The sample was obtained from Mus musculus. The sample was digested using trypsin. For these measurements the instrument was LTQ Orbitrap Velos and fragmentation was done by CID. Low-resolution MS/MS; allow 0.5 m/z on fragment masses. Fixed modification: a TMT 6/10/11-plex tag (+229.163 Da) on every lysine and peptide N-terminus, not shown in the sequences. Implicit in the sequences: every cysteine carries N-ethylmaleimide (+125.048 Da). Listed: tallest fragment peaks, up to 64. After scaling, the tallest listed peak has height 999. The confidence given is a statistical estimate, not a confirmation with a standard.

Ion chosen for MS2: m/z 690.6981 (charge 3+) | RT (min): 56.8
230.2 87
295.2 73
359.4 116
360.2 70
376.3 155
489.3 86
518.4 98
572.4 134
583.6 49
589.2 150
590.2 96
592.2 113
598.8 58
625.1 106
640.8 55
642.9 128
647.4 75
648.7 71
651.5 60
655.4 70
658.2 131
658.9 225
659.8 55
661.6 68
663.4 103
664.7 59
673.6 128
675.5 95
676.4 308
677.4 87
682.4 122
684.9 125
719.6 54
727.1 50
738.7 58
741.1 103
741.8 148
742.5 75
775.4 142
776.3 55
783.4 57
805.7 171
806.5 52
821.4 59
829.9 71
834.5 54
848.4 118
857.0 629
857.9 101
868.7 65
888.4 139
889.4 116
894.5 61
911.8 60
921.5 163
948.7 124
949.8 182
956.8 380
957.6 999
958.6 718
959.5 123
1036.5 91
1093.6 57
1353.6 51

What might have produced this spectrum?
ETEWLFGMEEGRK (0.99)

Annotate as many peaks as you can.
376.3 is y1+; 518.4 is y7++ or b6++; 572.4 is y3-NH3+; 589.2 is b3+ or y3+; 592.2 is y8++; 648.7 is y9++; 676.4 is b9++; 684.9 is p-H2O+++; 741.1 is b10++ or y10++; 775.4 is b4+; 776.3 is b4+ isotope; 888.4 is b5+

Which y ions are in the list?
y1, y8 and y9.

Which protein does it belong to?
eEF1A lysine and N-terminal methyltransferase (Mettl13, Q91YR5), residues 310 to 322.